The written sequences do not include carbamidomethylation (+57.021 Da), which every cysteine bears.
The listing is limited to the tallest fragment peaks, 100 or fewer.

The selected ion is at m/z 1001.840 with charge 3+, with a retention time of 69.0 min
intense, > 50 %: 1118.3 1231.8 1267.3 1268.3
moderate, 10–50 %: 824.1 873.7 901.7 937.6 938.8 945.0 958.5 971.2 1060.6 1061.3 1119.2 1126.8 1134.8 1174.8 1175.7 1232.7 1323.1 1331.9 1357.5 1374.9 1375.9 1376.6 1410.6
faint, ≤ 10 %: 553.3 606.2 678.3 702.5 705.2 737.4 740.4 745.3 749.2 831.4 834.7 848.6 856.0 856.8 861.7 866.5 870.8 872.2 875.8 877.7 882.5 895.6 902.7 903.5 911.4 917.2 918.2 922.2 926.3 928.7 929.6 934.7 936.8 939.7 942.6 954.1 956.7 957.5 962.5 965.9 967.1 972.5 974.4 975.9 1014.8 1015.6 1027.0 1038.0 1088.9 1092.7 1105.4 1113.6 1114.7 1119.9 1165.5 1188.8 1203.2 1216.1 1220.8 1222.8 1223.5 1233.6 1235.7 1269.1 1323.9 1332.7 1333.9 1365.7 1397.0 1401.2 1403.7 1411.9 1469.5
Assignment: ALASQANIDFVEVESREELAEWAGLQK
Probability correct: 90%
Formula: C132H207N35O45 | Calculated monoisotopic mass: 3002.4985 Da | Cleavages seen: 11 of 26 | Residues whose order the peaks leave open: A1-L2, S4-Q5, F10-V11, E12-E18, L19-A20, W22-K27
Identified fragments: 702.5 (y6); 831.4 (y7); 1015.6 (y9); 937.6 (y16²⁺); 1060.6 (y18²⁺); 1118.3 (y19²⁺); 1174.8 (y20²⁺); 1231.8 (y21²⁺); 1267.3 (y22²⁺); 1374.9 (y24²⁺); 917.2 (y24³⁺); 1410.6 (y25²⁺); 1113.6 (b11-NH3); 1114.7 (b11-NH3 iso1)

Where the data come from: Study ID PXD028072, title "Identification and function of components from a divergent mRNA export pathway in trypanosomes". The sample under study is from Trypanosoma cruzi Dm28c. Protease used: trypsin. Spectra from LTQ Orbitrap XL ETD. Fragment m/z values are accurate only to about 0.5.